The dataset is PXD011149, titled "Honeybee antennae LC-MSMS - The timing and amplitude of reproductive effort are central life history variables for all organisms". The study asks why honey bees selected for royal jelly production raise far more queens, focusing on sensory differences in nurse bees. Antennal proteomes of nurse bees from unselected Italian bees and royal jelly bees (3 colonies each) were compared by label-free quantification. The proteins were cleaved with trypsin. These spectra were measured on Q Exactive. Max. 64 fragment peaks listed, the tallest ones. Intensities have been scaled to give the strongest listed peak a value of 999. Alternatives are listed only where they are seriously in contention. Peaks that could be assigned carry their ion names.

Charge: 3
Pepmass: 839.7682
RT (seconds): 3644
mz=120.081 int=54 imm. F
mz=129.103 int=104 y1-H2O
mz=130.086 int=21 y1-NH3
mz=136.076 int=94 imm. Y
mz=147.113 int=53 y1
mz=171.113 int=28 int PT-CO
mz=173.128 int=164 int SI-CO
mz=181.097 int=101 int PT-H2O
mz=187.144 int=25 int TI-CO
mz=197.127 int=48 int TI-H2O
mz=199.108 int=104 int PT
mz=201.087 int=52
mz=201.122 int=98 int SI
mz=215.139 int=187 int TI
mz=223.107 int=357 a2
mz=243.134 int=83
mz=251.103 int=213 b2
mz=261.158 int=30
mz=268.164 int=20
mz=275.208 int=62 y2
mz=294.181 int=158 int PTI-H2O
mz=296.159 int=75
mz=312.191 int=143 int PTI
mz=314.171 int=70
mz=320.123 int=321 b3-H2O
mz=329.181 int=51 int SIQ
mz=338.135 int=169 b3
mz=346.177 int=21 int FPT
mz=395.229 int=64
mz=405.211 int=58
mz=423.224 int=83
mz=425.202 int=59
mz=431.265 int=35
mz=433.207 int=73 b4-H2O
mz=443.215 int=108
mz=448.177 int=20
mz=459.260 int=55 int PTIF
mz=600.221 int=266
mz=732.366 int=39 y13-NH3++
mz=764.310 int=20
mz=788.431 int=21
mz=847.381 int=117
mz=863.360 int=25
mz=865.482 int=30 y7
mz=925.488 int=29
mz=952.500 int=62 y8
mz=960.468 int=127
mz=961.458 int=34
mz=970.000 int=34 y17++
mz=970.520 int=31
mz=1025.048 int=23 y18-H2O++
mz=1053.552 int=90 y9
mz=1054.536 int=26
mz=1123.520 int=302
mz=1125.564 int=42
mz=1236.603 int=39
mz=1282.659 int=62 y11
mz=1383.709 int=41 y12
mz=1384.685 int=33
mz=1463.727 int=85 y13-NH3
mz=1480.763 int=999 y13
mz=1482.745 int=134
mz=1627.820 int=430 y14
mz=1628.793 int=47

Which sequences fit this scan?
SYSIQPTIFPTTQTSENSFIKK
Probability correct: 0.99
Not ruled out: n/a
Likely interfering peptide: EIAEIYLDENEVNK [z=2] - b2 = 243.134, y2 = 261.158, b3 = 314.171, b4 = 443.215, y7 = 847.381, y8 = 960.468, y9 = 1123.520, y10 = 1236.603